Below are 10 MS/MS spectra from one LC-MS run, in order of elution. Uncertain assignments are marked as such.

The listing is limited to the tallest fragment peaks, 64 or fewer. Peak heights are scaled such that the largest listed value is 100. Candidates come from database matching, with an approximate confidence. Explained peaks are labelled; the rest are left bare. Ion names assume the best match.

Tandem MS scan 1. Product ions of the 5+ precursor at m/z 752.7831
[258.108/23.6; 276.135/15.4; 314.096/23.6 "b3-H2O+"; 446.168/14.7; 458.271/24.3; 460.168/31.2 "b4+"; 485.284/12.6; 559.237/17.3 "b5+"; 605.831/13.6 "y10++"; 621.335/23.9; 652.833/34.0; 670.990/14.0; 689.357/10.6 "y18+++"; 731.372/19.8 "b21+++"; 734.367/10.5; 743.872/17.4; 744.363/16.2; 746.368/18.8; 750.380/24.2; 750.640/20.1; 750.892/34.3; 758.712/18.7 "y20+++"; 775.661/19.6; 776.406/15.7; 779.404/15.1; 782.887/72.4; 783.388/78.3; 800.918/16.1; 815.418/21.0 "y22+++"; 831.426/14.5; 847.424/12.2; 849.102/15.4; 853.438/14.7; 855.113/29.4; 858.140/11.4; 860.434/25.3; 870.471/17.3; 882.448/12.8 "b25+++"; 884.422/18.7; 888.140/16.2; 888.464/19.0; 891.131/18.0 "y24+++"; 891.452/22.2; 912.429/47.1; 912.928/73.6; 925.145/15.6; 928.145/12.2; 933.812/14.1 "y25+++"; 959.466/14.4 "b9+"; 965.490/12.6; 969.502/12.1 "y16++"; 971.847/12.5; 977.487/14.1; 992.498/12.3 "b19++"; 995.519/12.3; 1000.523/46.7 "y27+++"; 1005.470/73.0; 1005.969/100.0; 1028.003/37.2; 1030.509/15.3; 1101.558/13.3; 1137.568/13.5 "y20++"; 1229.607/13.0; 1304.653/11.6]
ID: DSEQVTVSLQNLGIHAGAYHANLEPEDKTTVHRK isolated at M+2 0.70 / DSEQVTVSLQN(+0.98)LGIHAGAYHANLEPEDKTTVHRK isolated at M+1 0.10 / none of these 0.20
Observed mass: 3758.879 Da (M+2 peak)

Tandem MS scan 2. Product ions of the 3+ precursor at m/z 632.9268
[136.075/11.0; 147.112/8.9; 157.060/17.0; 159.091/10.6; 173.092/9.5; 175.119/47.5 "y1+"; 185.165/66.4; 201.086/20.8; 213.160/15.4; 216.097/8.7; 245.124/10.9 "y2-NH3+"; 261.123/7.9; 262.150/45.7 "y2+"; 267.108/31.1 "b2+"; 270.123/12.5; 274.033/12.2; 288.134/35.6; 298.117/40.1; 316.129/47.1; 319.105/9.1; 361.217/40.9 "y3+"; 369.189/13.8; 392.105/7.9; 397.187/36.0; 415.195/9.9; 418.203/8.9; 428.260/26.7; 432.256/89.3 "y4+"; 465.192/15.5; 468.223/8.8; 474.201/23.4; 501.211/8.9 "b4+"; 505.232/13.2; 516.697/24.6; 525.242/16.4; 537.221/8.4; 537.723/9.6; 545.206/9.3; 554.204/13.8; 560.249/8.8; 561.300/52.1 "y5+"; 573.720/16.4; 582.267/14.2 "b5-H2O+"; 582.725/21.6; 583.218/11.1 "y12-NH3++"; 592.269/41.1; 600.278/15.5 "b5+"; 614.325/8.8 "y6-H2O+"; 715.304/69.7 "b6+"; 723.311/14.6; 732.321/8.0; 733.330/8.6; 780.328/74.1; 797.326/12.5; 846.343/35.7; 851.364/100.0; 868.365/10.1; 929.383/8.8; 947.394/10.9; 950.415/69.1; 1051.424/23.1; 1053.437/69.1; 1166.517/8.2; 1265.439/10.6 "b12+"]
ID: HEFSVDM(+15.99)T(-18.01)CGGCAEAVSR 0.70 / HEFSVDM(+15.99)TCGGCAE(-18.01)AVSR 0.05 / none of these 0.25
Observed mass: 1895.759 Da

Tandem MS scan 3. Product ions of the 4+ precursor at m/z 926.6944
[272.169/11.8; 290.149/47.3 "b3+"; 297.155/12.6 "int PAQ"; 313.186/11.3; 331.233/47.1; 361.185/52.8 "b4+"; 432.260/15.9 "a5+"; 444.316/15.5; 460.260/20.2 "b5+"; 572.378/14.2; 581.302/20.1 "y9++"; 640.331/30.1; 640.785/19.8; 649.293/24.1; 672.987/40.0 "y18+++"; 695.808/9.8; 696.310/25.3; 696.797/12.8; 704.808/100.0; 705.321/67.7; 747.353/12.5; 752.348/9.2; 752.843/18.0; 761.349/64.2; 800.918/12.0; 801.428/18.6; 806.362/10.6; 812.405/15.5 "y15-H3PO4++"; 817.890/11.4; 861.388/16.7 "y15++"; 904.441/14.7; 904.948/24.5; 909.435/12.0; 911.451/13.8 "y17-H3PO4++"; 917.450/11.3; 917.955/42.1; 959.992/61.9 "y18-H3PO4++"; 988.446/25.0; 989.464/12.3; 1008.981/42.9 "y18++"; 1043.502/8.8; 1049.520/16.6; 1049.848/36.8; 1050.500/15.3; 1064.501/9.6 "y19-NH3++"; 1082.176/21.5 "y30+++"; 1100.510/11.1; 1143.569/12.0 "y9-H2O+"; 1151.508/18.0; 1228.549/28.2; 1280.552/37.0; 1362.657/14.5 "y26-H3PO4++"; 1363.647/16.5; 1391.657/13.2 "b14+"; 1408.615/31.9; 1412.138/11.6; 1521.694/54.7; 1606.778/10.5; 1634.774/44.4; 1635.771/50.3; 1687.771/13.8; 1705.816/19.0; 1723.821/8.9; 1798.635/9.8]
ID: AFAAVPTSHPPEDAPAQPPTPGPAAS(+79.97)PEQLSFRER 0.80 / none of these 0.20
Observed mass: 3702.748 Da

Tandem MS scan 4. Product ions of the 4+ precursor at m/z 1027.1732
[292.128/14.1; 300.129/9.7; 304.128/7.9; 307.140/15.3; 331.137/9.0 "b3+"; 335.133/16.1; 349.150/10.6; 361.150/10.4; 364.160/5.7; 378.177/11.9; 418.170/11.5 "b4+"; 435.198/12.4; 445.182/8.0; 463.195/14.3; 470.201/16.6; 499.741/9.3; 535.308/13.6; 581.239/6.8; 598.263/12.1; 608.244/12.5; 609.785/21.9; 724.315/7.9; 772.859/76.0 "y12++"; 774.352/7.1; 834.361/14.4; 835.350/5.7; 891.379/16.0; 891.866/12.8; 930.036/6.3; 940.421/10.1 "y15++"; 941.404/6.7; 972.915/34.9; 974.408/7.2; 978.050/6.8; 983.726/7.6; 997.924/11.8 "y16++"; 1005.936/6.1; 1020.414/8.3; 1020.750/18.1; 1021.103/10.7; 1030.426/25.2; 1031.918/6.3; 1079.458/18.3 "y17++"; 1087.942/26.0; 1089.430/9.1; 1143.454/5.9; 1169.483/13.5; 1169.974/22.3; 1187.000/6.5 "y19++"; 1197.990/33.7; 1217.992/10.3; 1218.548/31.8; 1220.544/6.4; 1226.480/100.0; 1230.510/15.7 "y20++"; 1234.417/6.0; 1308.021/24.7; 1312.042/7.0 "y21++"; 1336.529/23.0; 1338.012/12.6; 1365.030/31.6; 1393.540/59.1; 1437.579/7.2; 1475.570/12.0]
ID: SGWSSQSDYYASYYSSQYDYGDPGHWDRYHYSAR isolated at M+1 0.90
Protein: Protein transport protein Sec16A (SEC16A, O15027); Residues: 1247-1280; Observed mass: 4104.664 Da (M+1 peak)

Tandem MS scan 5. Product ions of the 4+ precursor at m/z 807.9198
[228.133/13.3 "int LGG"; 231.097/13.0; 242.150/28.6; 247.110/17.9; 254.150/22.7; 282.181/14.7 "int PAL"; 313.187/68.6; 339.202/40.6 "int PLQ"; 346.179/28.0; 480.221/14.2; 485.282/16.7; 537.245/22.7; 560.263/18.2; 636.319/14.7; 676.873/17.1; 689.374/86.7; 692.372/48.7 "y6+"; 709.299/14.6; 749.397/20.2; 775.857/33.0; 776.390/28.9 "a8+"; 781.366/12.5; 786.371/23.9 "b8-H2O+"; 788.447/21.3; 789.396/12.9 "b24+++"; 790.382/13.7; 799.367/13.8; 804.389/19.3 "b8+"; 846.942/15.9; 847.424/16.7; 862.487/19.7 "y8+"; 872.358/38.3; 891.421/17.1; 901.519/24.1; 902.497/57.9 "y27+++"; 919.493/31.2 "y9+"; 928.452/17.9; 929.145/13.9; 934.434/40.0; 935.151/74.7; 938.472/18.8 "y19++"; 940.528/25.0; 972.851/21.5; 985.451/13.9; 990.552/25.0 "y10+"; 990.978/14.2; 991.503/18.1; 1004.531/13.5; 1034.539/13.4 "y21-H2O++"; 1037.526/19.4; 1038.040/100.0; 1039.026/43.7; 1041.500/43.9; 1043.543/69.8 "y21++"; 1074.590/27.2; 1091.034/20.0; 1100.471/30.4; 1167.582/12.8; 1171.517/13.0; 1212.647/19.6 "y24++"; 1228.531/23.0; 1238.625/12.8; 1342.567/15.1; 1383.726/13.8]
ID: QGSYSPALPLQPLGGHKGTGYQAGGLGSPYLR isolated at M+1 0.90
Protein: Uncharacterized protein C15orf39 (C15orf39, Q6ZRI6); Residues: 295-326; Observed mass: 3227.650 Da (M+1 peak)

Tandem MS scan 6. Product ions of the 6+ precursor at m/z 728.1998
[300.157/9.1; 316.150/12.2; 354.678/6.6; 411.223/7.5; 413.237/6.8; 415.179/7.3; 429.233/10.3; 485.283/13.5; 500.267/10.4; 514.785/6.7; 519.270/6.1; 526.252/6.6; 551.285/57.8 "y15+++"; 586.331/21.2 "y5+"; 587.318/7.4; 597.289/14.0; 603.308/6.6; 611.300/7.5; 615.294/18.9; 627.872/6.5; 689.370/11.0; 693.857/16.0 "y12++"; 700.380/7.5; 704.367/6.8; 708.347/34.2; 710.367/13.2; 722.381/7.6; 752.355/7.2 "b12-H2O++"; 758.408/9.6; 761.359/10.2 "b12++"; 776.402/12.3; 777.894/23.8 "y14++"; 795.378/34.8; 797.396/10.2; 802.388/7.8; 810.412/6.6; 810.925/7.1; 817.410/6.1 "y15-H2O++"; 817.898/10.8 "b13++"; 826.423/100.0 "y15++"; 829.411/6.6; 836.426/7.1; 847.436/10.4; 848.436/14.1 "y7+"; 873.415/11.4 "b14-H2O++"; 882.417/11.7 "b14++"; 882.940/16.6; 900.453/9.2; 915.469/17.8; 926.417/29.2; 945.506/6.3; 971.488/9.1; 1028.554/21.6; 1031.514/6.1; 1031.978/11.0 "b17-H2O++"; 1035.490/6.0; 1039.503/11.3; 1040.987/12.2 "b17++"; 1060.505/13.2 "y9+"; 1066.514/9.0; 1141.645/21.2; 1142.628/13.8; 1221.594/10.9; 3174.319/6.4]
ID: QHEDFVWLHDTLIETTDYAGLIIPPAPTKPDFDGPREK isolated at M+2 0.90
Protein: Sorting nexin-5 (SNX5, Q9Y5X3); Residues: 68-105; Observed mass: 4363.155 Da (M+2 peak)

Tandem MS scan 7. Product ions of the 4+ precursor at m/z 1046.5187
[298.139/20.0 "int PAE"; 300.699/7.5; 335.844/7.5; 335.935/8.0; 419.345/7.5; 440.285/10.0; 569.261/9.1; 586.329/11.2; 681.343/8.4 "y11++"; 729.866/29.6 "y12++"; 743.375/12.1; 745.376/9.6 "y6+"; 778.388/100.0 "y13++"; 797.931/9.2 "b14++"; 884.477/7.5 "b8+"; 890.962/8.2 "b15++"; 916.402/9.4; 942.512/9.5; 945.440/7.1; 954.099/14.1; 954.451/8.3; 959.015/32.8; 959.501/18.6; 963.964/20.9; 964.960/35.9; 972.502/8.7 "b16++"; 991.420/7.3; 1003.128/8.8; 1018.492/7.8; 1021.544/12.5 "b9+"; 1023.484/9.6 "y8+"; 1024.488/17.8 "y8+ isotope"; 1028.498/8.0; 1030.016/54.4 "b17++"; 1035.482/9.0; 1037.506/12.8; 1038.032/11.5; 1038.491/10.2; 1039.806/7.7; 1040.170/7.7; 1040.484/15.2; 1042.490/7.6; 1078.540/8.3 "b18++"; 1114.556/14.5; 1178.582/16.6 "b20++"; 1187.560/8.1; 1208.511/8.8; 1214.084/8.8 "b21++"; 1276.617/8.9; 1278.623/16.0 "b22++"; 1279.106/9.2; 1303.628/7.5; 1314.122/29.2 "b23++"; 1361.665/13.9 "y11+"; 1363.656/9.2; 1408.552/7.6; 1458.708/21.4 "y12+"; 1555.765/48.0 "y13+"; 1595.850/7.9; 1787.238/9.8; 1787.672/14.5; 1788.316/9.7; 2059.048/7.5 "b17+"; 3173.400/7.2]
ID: ISVDEALRHPYITVWYDPAEAEAPPPQIYDAQLEER isolated at M+1 0.90
Protein: Mitogen-activated protein kinase 9 (MAPK9, P45984); Residues: 310-345; Observed mass: 4182.046 Da (M+1 peak)

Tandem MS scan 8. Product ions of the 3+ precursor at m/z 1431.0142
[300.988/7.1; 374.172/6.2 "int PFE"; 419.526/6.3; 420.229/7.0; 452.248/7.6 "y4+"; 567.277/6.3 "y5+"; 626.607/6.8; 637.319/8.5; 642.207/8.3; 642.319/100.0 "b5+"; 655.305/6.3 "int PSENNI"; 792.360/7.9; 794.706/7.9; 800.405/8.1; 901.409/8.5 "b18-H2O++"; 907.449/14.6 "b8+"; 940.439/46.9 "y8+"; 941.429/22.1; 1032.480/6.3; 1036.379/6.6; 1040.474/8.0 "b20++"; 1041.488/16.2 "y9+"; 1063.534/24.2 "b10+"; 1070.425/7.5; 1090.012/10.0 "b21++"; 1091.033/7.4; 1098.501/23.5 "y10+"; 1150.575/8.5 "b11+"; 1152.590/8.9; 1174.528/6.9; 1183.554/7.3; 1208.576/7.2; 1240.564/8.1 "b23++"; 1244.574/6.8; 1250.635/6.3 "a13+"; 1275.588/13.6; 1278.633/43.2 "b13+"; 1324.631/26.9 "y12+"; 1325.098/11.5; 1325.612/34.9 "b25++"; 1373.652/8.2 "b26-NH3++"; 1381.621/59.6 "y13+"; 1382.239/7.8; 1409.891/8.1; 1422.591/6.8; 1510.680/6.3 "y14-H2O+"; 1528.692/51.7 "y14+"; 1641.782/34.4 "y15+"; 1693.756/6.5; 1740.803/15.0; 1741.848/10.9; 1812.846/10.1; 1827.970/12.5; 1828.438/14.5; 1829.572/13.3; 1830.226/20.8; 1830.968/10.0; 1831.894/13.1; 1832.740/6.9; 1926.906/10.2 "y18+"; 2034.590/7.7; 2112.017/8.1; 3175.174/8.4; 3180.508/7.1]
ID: RLQEDPPAGVSGAPSENNIM(+15.99)VWN(+0.98)AVIFGPEGTPFEDGTFK 0.65 / RLQEDPPAGVSGAPSEN(+0.98)NIM(+15.99)VWNAVIFGPEGTPFEDGTFK 0.10 / RLQEDPPAGVSGAPSENN(+0.98)IM(+15.99)VWNAVIFGPEGTPFEDGTFK 0.10 / none of these 0.15
Protein: Ubiquitin-conjugating enzyme E2 A (UBE2A, P49459); Residues: 15-54; Observed mass: 4290.021 Da

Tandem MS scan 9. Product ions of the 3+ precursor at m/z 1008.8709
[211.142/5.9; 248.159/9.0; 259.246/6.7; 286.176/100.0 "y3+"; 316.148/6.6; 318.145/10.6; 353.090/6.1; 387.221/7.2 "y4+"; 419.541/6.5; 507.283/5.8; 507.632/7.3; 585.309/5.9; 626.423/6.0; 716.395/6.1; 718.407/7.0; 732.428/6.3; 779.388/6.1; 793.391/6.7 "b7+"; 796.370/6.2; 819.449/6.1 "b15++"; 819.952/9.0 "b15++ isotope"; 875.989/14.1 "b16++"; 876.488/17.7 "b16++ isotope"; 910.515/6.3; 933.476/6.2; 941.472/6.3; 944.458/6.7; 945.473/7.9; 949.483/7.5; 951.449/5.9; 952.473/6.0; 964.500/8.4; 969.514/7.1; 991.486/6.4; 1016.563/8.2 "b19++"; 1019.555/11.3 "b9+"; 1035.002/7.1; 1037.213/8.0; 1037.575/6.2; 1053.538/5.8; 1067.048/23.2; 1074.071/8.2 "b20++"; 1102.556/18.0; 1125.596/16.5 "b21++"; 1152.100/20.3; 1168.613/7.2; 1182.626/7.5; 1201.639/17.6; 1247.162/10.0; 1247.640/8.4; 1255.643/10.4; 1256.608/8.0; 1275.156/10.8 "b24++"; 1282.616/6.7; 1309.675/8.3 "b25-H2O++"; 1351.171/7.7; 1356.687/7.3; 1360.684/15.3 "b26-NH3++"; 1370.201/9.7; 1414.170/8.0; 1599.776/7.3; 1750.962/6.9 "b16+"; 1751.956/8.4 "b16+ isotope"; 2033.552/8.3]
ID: DSVPKEHILPSLAHLLPALDCLEGSTPGL isolated at M+2 0.90
Protein: Haloacid dehalogenase-like hydrolase domain-containing protein 3 (HDHD3, Q9BSH5); Residues: 223-251; Observed mass: 3023.591 Da (M+2 peak)

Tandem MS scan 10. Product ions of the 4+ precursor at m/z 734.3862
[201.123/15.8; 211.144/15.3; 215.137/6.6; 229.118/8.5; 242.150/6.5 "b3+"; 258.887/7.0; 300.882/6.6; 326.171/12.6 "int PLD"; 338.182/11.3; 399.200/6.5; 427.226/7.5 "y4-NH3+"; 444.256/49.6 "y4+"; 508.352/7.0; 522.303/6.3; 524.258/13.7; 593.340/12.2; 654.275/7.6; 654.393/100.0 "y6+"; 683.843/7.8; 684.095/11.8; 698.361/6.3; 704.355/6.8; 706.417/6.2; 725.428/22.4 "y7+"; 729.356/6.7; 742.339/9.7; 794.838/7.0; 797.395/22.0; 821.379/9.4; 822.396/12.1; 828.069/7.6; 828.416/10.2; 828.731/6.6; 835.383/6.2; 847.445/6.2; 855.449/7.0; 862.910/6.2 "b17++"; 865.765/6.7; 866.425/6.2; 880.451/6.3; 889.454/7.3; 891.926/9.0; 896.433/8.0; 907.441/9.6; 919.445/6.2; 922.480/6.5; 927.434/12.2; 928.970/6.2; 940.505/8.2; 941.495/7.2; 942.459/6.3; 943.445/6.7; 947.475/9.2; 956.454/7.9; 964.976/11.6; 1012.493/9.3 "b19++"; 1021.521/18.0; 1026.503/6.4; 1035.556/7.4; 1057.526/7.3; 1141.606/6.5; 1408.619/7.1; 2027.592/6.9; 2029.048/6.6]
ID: AGLPLDTAETLDMASHTWLALAPLPTAR isolated at M+2 0.60 / none of these 0.40
Observed mass: 2933.516 Da (M+2 peak)

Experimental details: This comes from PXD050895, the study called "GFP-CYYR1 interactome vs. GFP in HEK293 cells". The sample was obtained from Homo sapiens. The study asks which proteins interact with the previously uncharacterised protein CYYR1. HEK293 cells were transfected with GFP-CYYR1 or GFP alone, and lysates were purified on GFP-Trap resin and compared by label-free quantitative proteomics, with five biological replicates per condition. Sample conditions: strain: HEK293; material: cell lysate; extract: GFP-Trap affinity pull-down. Proteolysis was carried out with trypsin. Peptides were fragmented with HCD and the spectra were recorded on Q Exactive HF-X.